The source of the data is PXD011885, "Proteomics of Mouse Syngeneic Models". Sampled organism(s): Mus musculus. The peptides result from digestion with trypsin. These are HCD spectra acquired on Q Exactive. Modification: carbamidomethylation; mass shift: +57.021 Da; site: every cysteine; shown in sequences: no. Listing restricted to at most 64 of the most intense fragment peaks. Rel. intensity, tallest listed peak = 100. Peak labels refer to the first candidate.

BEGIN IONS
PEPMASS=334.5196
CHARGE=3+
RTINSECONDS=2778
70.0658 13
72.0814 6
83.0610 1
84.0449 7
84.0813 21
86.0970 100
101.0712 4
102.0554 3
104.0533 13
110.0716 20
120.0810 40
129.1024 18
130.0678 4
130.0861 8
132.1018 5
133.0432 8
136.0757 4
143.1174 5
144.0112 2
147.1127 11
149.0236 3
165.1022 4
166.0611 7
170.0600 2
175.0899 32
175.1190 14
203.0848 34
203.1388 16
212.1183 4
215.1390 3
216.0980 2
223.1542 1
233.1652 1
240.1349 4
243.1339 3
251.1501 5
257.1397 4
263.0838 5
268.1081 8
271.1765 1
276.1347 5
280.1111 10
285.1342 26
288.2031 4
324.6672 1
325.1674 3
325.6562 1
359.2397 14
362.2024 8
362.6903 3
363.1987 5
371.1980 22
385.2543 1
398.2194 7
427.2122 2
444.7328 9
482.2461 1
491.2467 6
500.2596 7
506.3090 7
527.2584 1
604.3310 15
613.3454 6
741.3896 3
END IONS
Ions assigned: 84.04: immonium E-H2O, 84.08: immonium K-NH3, 86.10: immonium L/I, 101.07: immonium Q, 102.06: immonium E, 110.07: immonium H, 120.08: immonium F, 129.10: y1-H2O, 130.09: y1-NH3, 147.11: y1, 215.14: internal LE-CO, 216.10: internal SQ, 223.15: internal HL-CO, 233.17: a2, 243.13: internal LE, 251.15: internal HL, 257.14: internal FH-CO, 285.13: internal FH, 362.20: y3, 371.20: y6++, 398.22: b3, 444.73: y7++, 491.25: y4, 527.26: internal FHLE, 604.33: y5, 741.39: y6
Likeliest peptide: LFHLESQK (confidence 99%)
Formula: C46H72N12O13
Mass error: +2.8 ppm
Explained intensity: 57%
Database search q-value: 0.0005
Species: Mus musculus